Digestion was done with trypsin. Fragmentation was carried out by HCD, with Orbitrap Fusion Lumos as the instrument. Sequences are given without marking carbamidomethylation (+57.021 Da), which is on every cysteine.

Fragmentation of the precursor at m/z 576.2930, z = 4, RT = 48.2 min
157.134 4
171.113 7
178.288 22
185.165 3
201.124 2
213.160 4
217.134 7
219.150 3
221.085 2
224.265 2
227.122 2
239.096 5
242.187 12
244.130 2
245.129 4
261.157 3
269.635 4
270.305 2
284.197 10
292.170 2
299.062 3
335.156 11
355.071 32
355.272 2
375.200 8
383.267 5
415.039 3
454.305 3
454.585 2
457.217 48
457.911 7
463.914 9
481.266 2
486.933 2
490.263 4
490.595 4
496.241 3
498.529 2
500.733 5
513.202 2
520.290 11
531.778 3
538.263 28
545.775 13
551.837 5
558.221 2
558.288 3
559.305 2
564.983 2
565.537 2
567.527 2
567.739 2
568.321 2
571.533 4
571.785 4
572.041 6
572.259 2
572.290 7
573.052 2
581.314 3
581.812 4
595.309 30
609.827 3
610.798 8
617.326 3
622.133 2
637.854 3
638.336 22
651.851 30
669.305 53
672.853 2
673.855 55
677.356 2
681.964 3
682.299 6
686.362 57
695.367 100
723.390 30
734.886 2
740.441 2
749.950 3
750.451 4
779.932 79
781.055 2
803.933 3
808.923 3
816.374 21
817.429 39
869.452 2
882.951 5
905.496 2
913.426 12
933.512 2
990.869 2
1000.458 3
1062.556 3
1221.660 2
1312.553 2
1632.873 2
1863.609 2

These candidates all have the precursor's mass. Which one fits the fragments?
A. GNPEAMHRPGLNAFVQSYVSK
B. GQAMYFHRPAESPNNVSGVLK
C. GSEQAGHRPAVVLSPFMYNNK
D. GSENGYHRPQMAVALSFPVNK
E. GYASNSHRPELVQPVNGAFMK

(C)
Match counts for b and y ions: 1 for A, 1 for B, 19 for C, 1 for D and 0 for E.

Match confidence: 99%
Fragment annotation: 171.113 is int AV | 185.165 is int VL-CO | 201.124 is int LS | 213.160 is int VL | 217.134 is int PF-CO | 244.130 is y2-NH3 | 245.129 is int PF | 261.157 is y2 | 269.635 is y4²⁺ | 335.156 is y5²⁺ | 375.200 is y3 | 383.267 is int AVVL | 457.217 is y7²⁺ | 463.914 is b14³⁺ | 496.241 is b10²⁺ | 500.733 is y8²⁺ | 538.263 is y4 | 545.775 is b11²⁺ | 571.785 is p-H2O⁴⁺ | 572.041 is p-NH3⁴⁺ | 572.290 is p-NH3⁴⁺+i | 595.309 is b12²⁺ | 651.851 is b13²⁺ | 669.305 is y5 | 686.362 is b14-H2O²⁺ | 695.367 is b14²⁺ | 734.886 is b15-H2O²⁺ | 816.374 is y6 | 817.429 is b16²⁺ | 882.951 is b17²⁺ | 913.426 is y7 | 1000.458 is y8